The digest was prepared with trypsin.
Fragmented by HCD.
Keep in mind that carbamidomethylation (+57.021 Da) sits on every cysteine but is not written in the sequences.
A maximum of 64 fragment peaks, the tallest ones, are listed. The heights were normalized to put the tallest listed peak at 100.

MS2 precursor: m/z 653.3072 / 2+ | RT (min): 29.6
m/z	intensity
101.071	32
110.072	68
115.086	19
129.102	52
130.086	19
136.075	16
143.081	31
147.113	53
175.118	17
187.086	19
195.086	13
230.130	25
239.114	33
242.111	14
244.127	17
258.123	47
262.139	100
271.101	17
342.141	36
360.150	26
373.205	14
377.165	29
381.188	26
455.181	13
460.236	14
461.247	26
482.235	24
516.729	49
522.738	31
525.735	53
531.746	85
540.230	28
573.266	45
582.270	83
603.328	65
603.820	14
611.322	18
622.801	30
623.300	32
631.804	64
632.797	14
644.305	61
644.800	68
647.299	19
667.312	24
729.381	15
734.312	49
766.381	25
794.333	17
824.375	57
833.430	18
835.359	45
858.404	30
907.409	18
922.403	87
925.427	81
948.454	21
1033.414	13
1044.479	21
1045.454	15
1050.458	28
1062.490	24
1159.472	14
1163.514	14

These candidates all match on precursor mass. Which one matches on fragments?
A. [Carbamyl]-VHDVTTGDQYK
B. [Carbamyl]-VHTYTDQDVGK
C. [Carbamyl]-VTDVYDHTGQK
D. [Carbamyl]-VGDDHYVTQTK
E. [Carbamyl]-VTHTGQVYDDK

[Carbamyl]-VTHTGQVYDDK (E). In terms of matched b and y ions, the counts are 4 for A, 6 for B, 7 for C, 4 for D and 18 for E.

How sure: very strong
What each peak is:
101.07,Imm-Q
110.07,Imm-H
115.09,a1
129.10,y1-H2O
130.09,y1-NH3
136.08,Imm-Y
143.08,b1
147.11,y1
239.11,int TH
244.13,b2
262.14,y2
377.17,y3
381.19,b3
482.24,b4
522.74,b9 2+
531.75,y9 2+
540.23,y4
573.27,y10-H2O 2+
582.27,y10 2+
644.31,prec-H2O 2+
644.80,prec-NH3 2+
667.31,b6
766.38,b7
824.38,y7
907.41,y8-H2O
925.43,y8
1044.48,b9
1045.45,y9-NH3
1062.49,y9
1163.51,y10